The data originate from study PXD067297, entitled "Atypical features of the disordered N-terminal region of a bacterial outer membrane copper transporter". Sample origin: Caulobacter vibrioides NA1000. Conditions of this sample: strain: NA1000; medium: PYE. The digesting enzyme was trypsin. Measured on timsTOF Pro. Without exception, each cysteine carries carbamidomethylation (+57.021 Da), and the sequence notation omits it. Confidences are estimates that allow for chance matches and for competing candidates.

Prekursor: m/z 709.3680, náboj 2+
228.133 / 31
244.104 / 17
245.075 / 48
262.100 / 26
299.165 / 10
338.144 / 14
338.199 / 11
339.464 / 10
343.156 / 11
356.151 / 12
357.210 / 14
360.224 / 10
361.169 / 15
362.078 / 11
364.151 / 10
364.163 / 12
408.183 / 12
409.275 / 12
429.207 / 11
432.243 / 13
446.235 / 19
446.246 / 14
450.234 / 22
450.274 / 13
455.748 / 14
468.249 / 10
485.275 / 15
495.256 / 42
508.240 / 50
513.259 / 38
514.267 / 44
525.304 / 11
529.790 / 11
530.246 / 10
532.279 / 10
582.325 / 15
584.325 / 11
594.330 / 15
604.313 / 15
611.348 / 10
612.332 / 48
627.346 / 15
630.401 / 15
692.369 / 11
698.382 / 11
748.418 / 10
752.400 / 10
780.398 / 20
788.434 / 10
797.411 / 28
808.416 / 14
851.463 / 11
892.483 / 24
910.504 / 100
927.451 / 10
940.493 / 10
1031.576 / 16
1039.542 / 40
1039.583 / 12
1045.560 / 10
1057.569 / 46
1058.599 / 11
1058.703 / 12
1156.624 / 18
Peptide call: SGPTGLVNALFVQD
Certainty: 99%
Not ruled out: none found
Chemical formula: C63H100N16O21 | Calculated mass: 1416.7249 Da | Precursor error: -2.4 ppm | Share of listed intensity explained: 54% | Bonds covered: 8 of 13 | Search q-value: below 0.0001 | Organism: Caulobacter vibrioides | Observed mass: 1416.721 Da | Specificity: one end was not made by the enzyme
Peak annotations:
228.133 / 31 internal-VQ
244.104 / 17 ?
245.075 / 48 y2-NH3
262.100 / 26 y2
299.165 / 10 ?
338.144 / 14 ?
338.199 / 11 ?
339.464 / 10 ?
343.156 / 11 b4
356.151 / 12 ?
357.210 / 14 ?
360.224 / 10 internal-LFV
361.169 / 15 y3
362.078 / 11 ?
364.151 / 10 ?
364.163 / 12 ?
408.183 / 12 ?
409.275 / 12 ?
429.207 / 11 ?
432.243 / 13 ?
446.235 / 19 internal-NALF
446.246 / 14 ?
450.234 / 22 ?
450.274 / 13 ?
455.748 / 14 ?
468.249 / 10 ?
485.275 / 15 ?
495.256 / 42 b6-H2O
508.240 / 50 y4
513.259 / 38 b6
514.267 / 44 ?
525.304 / 11 ?
529.790 / 11 ?
530.246 / 10 ?
532.279 / 10 ?
582.325 / 15 internal-PTGLVN
584.325 / 11 ?
594.330 / 15 b7-H2O
604.313 / 15 ?
611.348 / 10 ?
612.332 / 48 b7
627.346 / 15 ?
630.401 / 15 ?
692.369 / 11 y6
698.382 / 11 ?
748.418 / 10 ?
752.400 / 10 ?
780.398 / 20 b9-NH3
788.434 / 10 ?
797.411 / 28 b9
808.416 / 14 ?
851.463 / 11 ?
892.483 / 24 b10-H2O
910.504 / 100 b10
927.451 / 10 ?
940.493 / 10 ?
1031.576 / 16 ?
1039.542 / 40 b11-H2O
1039.583 / 12 ?
1045.560 / 10 ?
1057.569 / 46 b11
1058.599 / 11 ?
1058.703 / 12 ?
1156.624 / 18 b12